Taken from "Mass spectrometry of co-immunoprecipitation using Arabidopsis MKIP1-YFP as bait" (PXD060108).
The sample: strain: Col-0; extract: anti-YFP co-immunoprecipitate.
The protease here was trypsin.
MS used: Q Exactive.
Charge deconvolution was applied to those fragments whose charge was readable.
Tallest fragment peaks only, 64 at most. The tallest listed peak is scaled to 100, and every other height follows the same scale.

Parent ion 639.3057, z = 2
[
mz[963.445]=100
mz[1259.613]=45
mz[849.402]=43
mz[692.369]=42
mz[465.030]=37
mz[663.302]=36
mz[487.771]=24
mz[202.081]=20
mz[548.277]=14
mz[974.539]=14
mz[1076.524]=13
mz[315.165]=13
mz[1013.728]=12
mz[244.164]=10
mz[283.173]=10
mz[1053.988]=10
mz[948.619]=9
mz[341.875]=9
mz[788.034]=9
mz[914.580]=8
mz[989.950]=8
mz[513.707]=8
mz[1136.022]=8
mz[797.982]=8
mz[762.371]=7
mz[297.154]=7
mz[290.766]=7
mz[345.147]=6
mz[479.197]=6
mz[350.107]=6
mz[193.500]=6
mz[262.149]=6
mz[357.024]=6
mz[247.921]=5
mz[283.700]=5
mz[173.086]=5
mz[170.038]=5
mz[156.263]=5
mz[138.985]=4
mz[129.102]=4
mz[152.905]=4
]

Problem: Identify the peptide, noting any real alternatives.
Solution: NSINSVDQGTSR (confidence 0.99)

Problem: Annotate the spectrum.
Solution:
| m/z | ion |
|---|---|
| 963.445 | y9 |
| 849.402 | y8 |
| 663.302 | y6 |
| 202.081 | b2 |
| 548.277 | y5 |
| 1076.524 | y10 |
| 315.165 | b3 |
| 762.371 | y7 |
| 297.154 | b3-H2O |
| 262.149 | y2 |

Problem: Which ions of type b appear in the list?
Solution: b2 and b3.